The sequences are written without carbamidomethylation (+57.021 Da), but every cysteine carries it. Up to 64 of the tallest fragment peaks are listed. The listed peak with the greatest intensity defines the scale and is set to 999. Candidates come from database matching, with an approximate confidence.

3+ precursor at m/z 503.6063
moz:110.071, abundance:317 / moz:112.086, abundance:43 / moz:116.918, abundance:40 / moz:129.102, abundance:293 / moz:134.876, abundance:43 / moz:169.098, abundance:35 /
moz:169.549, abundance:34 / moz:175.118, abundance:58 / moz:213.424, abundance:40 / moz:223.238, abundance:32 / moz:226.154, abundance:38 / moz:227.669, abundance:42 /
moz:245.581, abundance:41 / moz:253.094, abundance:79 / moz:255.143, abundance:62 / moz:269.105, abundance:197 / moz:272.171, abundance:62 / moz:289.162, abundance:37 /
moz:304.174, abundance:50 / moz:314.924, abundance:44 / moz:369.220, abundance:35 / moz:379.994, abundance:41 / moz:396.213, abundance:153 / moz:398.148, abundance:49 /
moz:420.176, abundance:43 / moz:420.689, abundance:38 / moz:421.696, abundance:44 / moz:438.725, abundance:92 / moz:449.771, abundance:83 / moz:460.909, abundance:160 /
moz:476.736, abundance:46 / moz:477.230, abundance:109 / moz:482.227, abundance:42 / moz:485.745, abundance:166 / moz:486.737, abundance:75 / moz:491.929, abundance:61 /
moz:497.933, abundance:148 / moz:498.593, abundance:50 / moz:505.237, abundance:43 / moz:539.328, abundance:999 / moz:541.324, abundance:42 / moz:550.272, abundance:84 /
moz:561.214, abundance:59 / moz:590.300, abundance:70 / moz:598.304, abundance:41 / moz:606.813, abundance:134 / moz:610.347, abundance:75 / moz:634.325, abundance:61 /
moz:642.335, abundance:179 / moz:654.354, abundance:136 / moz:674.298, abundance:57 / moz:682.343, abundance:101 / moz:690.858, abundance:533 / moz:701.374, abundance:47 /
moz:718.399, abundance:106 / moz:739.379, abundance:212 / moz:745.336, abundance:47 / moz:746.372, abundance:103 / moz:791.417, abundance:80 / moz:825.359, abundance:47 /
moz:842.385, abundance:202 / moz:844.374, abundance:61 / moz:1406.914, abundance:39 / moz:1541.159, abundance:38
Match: KPALGNHHDPAVPR
Estimated confidence: 99%
Next best: none close
PTMs: none | Precursor mass error: -2.5 ppm | Share of listed intensity explained: 60% | Measured neutral mass: 1507.797 Da | Residues whose order the peaks leave open: G5-H7, P10-V12
Fragment assignments: immonium H = 110.071, immonium R-17 = 112.086, int PA = 169.098, y1 = 175.118, b2 = 226.154, int HD = 253.094, y2-17 = 255.143, y2 = 272.171, y7^2 = 396.213, y13^3 = 460.909, b9-18^2 = 476.736, b9-17^2 = 477.230, b9^2 = 485.745, p-17^3 = 497.933, y5 = 539.328, y10^2 = 550.272, int PALGNH = 590.300, y11-17^2 = 598.304, y11^2 = 606.813, y12^2 = 642.335, y6 = 654.354, y13-17^2 = 682.343, y13^2 = 690.858, b7-17 = 701.374, b7 = 718.399, y7 = 791.417

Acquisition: The sample originates from Homo sapiens. Experimental condition: material: colon biopsy tissue; clinical group: severe ulcerative colitis; treatment: none (no infliximab history). Proteins were proteolysed with trypsin. MS/MS on Orbitrap Exploris 480, fragmentation by HCD.